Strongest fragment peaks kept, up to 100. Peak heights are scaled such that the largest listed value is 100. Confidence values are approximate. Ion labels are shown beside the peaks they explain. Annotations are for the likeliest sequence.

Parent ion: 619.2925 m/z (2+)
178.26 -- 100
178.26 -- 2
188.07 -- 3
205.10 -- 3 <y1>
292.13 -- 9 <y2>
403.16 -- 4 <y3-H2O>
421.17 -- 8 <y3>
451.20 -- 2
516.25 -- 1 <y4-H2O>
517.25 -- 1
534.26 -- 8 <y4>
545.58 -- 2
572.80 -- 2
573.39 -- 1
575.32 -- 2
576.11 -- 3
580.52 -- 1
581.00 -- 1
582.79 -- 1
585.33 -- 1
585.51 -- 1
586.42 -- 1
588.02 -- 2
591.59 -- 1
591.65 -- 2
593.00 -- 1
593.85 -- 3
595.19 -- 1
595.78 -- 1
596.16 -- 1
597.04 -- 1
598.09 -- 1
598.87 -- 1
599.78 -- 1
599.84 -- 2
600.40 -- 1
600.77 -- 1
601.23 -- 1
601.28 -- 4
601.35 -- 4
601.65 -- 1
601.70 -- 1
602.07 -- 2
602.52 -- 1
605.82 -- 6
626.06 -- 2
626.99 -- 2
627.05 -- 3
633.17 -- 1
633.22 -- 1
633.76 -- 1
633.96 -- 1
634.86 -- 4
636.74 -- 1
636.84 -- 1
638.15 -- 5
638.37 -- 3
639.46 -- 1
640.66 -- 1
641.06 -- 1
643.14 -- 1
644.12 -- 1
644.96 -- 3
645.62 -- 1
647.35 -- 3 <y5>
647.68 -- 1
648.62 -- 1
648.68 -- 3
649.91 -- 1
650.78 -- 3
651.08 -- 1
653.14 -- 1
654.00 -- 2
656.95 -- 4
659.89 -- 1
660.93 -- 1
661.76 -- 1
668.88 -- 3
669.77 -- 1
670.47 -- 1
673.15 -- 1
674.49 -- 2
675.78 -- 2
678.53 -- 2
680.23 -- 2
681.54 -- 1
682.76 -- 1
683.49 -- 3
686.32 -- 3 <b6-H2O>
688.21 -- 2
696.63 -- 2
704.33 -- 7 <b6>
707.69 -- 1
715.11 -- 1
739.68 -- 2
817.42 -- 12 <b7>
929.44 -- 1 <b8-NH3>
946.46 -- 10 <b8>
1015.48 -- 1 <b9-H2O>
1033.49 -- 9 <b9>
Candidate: EIM[Oxidation]NSLIESW (confidence 0.99)
Molecular formula: C54H84N12O19S
Calculated mass: 1236.5696 Da
Precursor error: +0.7 ppm
Explained intensity: 24%
Backbone bonds with an ion: 5 of 9
Neutral mass: 1236.570 Da

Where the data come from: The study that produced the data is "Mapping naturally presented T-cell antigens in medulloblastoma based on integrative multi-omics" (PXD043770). Taxonomy: Homo sapiens. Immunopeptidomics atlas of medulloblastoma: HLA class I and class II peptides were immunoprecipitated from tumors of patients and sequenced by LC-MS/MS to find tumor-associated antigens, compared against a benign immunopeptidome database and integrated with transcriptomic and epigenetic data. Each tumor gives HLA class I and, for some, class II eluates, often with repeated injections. The sample: material: brain tumor tissue; clinical group: medulloblastoma; extract: HLA class I immunoprecipitation (W6/32). The peptides went into the measurement without being digested by a protease. Fragment spectra were generated by CID and measured on Orbitrap Fusion Lumos.